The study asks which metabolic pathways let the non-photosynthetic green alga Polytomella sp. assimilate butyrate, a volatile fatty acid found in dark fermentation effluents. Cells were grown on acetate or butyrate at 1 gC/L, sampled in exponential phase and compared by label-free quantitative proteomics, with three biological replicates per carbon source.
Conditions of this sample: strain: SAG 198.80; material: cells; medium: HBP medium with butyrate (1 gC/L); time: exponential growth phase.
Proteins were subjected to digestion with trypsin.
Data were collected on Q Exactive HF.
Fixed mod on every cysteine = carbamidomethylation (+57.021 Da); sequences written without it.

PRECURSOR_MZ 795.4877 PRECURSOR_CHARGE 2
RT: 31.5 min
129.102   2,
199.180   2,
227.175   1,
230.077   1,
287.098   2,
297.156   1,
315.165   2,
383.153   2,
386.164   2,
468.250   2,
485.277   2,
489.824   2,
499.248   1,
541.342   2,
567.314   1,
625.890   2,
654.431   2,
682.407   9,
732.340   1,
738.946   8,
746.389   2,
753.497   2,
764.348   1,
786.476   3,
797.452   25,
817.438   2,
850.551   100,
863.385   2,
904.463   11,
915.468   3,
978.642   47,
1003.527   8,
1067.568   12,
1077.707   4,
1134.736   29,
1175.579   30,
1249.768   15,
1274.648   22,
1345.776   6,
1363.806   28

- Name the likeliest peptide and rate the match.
    ILNN[Deamidated]GVKPVLLVGPR, 98%

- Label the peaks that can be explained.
  - y8, 850.551
- y9, 978.642
- y11, 1134.736
- y13, 1363.806
- y12, 1249.768
- y13^2, 682.407
- y14^2, 738.946
- y10, 1077.707
- parent-H2O^2, 786.476
- a2, 199.180
- y9^2, 489.824
- int NN[Deamidated]G, 287.098
- y5, 541.342
- int NN[Deamidated]GV, 386.164
- y7, 753.497
- y6, 654.431
- b2, 227.175
- int NN[Deamidated], 230.077

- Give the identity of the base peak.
  At m/z 850.551 the ion is y8, which denotes the last 8 residues (PVLLVGPR), charge 1+.

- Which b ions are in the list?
  b2.